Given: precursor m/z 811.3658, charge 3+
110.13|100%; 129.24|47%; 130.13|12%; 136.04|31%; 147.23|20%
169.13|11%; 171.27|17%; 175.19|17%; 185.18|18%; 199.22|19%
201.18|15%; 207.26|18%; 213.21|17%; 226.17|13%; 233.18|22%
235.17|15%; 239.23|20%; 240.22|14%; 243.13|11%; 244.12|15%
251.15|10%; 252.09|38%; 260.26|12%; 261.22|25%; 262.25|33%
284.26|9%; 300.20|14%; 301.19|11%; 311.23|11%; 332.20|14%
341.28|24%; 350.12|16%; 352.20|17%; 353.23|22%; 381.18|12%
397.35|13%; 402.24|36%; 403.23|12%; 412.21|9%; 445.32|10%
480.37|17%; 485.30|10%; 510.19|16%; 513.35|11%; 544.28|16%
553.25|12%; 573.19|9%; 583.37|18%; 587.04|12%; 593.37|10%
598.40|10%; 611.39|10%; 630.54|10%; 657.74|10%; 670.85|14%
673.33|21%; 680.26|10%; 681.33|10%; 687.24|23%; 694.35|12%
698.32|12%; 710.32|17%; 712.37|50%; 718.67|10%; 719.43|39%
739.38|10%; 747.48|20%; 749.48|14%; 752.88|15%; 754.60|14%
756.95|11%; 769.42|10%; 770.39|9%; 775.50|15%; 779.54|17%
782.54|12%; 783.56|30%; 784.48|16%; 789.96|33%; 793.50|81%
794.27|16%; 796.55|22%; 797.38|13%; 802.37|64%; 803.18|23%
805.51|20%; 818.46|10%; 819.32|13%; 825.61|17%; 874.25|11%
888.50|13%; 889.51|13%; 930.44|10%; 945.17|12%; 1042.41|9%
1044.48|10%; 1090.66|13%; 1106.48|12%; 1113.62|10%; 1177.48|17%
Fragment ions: immonium H = 110.13 | y1-H2O = 129.24 | immonium Y = 136.04 | y1 = 147.23 | b2-NH3 = 235.17 | b2 = 252.09 | y2 = 260.26 | a3 = 353.23 | b3 = 381.18 | y3 = 397.35 | b4 = 510.19 | y4 = 544.28 | b5 = 673.33 | b12²⁺ = 752.88 | b6 = 802.37 | b6 isotope = 803.18 | b15²⁺ = 888.50 | b7 = 930.44 | b16²⁺ = 945.17
Rank 1: HNEEYEKIEGC[+57.0215]DDGVIM[+15.9949]HLK (confidence 98%)
PTMs: carbamidomethylation on C11 and oxidation on M17
Cleavages seen: 12 of 19
Measured neutral mass: 2431.076 Da

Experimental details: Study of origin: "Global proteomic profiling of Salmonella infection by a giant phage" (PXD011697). Sample conditions: organism: Salmonella enterica serovar Typhimurium; material: cells; medium: M9CA medium with glucose. Protease for the digest: trypsin. Spectra from Orbitrap Fusion Lumos. Expect fragment mass errors of up to 0.5 m/z.